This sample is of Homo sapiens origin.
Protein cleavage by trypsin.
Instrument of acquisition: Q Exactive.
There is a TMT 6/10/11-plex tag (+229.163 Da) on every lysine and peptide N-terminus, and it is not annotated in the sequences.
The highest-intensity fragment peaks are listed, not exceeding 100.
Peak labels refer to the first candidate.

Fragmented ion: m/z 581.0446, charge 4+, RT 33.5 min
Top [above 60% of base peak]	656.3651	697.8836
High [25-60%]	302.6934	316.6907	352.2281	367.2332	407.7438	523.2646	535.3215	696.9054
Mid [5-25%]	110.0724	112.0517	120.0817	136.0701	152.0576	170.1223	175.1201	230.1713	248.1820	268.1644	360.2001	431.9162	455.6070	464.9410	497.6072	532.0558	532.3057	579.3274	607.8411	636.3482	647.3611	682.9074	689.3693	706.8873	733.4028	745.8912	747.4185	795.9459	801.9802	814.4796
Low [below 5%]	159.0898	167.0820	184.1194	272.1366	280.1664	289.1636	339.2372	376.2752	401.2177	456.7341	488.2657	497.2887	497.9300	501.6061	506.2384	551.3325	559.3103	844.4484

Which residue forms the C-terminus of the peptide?
R = arginine.

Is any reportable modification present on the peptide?
Yes, this peptide carries phosphorylation on S3 and phosphorylation on T6.

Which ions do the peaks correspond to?
y(1) +R (175.1201), y(2) +N (289.1636), y(3) +A (360.2001), y(4) +Y (523.2646), y(5) +I (636.3482), y(6) +P (733.4028), y(9)++ +REV (559.3103), y(10)++ +P (607.8411), y(11)++ +P (656.3651), b(1) +H (367.2332), b(1)++ (184.1194), y(2)-NH3 (272.1366), y(4)-NH3 (506.2384), y(11)-H2O++ (647.3611), y(12)-H3PO4++ (697.8836), y(13)-H3PO4++ (747.4185), y(14)-H3PO4++ (795.9459), b(3)-H3PO4 (535.3215), b(3)-H3PO4++ (268.1644), b(4)-H3PO4++ (316.6907), b(6)-H3PO4++ (456.7341), b(11)-H3PO4++ (745.8912), a(1) (339.2372), internal PPREV (579.3274), imm H (110.0724), whole tag (230.1713)

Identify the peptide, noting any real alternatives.
- HVS[Phospho]PVT[Phospho]PPREVPIYANR [near certain]

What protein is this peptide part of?
Disintegrin and metalloproteinase domain-containing protein 9 (ADAM9, Q13443), residues 756 to 772.

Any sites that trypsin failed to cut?
1, on the C-terminal side of R9.

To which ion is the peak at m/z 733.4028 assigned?
The signal at m/z 733.4028 corresponds to y(6), namely the last 6 residues (PIYANR), charge 1+.

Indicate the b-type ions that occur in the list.
b1.